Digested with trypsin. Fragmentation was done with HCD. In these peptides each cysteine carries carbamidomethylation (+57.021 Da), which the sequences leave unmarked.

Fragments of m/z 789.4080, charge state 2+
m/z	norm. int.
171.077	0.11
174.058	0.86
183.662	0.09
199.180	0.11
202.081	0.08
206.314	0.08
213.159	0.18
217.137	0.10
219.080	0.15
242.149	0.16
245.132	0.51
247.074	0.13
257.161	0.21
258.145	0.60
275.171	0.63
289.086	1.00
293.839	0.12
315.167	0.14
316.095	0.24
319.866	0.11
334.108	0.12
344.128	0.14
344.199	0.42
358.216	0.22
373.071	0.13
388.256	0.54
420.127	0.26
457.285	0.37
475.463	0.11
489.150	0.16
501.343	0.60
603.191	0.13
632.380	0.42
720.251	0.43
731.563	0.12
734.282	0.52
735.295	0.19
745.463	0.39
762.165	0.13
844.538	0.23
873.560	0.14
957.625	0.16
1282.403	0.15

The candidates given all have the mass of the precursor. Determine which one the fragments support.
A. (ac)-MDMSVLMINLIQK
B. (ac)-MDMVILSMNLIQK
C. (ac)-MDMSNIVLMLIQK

C: (ac)-MDMSNIVLMLIQK.

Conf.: 99%
Assignments: b1 (174.058) | int(SN) (202.081) | int(IV) (213.159) | int(LM-CO) (217.137) | int(MS) (219.080) | int(IQ) (242.149) | int(LM) (245.132) | int(DM) (247.074) | y2-H2O (257.161) | y2-NH3 (258.145) | y2 (275.171) | b2 (289.086) | int(SNI) (315.167) | int(DMS-H2O) (316.095) | int(DMS) (334.108) | int(VLM) (344.199) | int(LML) (358.216) | y3 (388.256) | b3 (420.127) | int(IVLM) (457.285) | b4-H2O (489.150) | y4 (501.343) | b5-H2O (603.191) | y5 (632.380) | b6 (734.282) | y6 (745.463) | y7 (844.538) | y8 (957.625)